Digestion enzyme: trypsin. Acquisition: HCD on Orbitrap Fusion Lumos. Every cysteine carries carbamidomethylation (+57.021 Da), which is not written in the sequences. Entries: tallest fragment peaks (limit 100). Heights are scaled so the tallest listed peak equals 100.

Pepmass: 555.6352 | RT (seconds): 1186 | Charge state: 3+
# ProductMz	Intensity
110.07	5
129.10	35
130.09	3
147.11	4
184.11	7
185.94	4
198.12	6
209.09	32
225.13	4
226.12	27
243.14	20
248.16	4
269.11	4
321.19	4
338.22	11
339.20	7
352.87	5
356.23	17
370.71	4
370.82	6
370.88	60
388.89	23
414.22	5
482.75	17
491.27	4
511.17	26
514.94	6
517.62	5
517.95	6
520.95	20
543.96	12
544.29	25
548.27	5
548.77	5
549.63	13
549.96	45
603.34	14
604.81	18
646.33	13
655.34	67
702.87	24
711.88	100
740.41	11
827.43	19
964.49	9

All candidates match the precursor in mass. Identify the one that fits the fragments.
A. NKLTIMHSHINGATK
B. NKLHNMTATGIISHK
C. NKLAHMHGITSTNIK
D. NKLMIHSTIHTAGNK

It is A, NKLTIMHSHINGATK.

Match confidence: 0.99
Annotation: H immonium = 110.07; y1-H2O = 129.10; y1-NH3 = 130.09; y1 = 147.11; b2-H2O = 225.13; b2-NH3 = 226.12; b2 = 243.14; y2 = 248.16; int(MH) = 269.11; b3-H2O = 338.22; b3-NH3 = 339.20; b3 = 356.23; y7^2 = 370.71; y8^2 = 414.22; y9^2 = 482.75; y14^3 = 517.62; y14^3 iso1 = 517.95; y10^2 = 548.27; y10^2 iso1 = 548.77; precursor-H2O^3 = 549.63; precursor-NH3^3 = 549.96; y6 = 603.34; y11^2 = 604.81; y12-H2O^2 = 646.33; y12^2 = 655.34; y13-H2O^2 = 702.87; y13^2 = 711.88; y7 = 740.41; y8 = 827.43; y9 = 964.49